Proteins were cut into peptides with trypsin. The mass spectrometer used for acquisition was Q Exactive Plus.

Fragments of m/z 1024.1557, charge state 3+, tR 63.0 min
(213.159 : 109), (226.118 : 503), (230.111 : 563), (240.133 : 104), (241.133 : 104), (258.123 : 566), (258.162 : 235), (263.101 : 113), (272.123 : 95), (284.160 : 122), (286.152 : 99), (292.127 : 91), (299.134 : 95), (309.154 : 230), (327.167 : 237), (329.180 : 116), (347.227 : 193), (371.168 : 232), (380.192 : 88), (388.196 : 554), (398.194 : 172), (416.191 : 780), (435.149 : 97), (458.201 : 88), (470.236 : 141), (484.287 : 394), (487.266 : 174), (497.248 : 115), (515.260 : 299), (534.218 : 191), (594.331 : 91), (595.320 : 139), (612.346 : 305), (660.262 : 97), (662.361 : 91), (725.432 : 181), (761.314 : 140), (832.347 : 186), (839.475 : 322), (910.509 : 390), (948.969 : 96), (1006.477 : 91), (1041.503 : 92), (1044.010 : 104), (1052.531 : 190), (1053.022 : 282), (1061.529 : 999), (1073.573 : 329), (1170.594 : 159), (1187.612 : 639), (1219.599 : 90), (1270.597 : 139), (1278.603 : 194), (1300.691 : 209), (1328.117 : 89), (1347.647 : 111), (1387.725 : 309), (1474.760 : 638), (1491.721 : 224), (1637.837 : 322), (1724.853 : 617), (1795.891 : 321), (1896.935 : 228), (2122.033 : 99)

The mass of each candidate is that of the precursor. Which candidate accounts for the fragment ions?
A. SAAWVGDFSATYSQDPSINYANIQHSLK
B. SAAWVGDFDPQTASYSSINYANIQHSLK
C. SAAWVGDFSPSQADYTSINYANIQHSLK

SAAWVGDFDPQTASYSSINYANIQHSLK (B). For the b and y ions, the match counts are 15 for A, 23 for B and 15 for C.

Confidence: 99%
Annotated peaks:
int. PQ 226.118
b(3) 230.111
int. AW 258.123
int. DF 263.101
int. VGD 272.123
int. WV 286.152
int. PQT-H2O 309.154
int. PQT 327.167
y(3) 347.227
a(4) 388.196
b(4) 416.191
int. GDFD 435.149
int. WVGD 458.201
y(4) 484.287
a(5) 487.266
b(5)-H2O 497.248
b(5) 515.260
y(5)-H2O 594.331
y(5)-NH3 595.320
y(5) 612.346
y(6) 725.432
y(7) 839.475
y(8) 910.509
y(17)++ 948.969
y(19)-H2O++ 1052.531
y(19)-NH3++ 1053.022
y(19)++ 1061.529
y(9) 1073.573
y(10)-NH3 1170.594
y(10) 1187.612
y(23)++ 1278.603
y(11) 1300.691
y(24)++ 1328.117
y(12) 1387.725
y(13) 1474.760
y(14) 1637.837
y(15) 1724.853
y(16) 1795.891
y(17) 1896.935
y(19) 2122.033